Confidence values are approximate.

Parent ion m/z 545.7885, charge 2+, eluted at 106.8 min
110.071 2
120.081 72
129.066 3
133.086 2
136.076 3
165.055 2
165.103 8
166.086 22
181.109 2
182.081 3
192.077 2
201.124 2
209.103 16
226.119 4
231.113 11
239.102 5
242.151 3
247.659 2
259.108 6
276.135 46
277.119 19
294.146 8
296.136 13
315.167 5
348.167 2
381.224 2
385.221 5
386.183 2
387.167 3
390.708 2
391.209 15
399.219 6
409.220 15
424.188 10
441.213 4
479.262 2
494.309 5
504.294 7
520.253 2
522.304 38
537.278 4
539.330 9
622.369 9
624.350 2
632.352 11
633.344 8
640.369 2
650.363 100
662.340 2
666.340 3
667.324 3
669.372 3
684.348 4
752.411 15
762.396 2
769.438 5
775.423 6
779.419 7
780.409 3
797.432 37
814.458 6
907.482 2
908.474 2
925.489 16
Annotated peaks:
y1	166.086
y2	294.146
y3	441.213
b2	209.103
b3	296.136
b4	409.220
b5	522.304
b6	650.363
b7	797.432
b7 2+	399.219
b8	925.489
y2-H2O	276.135
y2-NH3	277.119
y3-NH3	424.188
b4-H2O	391.209
b5-H2O	504.294
b6-H2O	632.352
b7-H2O	779.419
b7-NH3	780.409
b7-NH3 2+	390.708
b8-H2O	907.482
a2	181.109
a4	381.224
a5	494.309
a6	622.369
a7	769.438
parent-NH3 2+	537.278
internal SI	201.124
internal LQ	242.151
Imm-H	110.071
Imm-F	120.081
Peptide call: AHSILQFQF
Conf.: firm
PTMs: none
Error: +1.6 ppm
Matched intensity: 79%
Bonds covered: 7 of 8
Taxon: Homo sapiens
Neutral mass: 1089.562 Da

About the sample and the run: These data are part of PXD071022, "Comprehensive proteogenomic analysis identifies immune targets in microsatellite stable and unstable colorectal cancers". Origin (species): Homo sapiens. Experimental condition: material: primary tumor tissue (colon); clinical group: colorectal adenocarcinoma; extract: HLA class I peptides (W6/32 immunoprecipitation). The workflow contained no protease digestion step. Source instrument: Orbitrap Ascend.